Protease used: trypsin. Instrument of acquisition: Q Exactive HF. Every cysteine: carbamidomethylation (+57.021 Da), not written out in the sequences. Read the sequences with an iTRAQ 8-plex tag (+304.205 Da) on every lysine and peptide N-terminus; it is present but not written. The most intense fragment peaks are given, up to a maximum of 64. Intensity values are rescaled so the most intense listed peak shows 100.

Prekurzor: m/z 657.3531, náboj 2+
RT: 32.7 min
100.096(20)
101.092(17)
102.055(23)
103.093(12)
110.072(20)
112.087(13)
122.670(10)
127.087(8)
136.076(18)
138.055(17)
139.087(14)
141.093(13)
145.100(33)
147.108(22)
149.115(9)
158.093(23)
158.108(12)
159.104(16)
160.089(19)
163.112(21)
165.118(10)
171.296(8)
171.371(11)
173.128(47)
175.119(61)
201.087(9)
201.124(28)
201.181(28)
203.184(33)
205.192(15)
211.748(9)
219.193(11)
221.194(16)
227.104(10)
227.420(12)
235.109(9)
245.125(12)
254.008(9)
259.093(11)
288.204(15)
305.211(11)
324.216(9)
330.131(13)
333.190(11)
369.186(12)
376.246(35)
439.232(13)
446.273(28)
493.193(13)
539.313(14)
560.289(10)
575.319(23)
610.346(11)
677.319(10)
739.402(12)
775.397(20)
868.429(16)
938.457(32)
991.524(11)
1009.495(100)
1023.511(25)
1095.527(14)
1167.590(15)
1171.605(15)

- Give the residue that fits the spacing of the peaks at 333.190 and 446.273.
  Difference 113.083, in line with leucine or isoleucine (L/I) (residue mass 113.084).

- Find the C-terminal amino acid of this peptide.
  Arginine, written R.

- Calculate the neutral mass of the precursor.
  Taking the proton mass 1.00728 off the m/z and then multiplying by 2 gives 1312.692 Da.

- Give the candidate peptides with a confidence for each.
  AYAEELASR (prob. 99%)

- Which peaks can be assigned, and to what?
  immonium E 102.055
immonium R-NH3 112.087
immonium Y 136.076
y_1-NH3 158.093
y_1 175.119
y_2-NH3 245.125
whole tag 305.211
int(AEE) 330.131
y_3 333.190
b_1 376.246
y_4 446.273
int(YAEE) 493.193
b_2 539.313
y_5 575.319
b_3 610.346
b_4 739.402
y_7 775.397
b_5 868.429
y_8 938.457

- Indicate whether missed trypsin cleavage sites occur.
  There are none.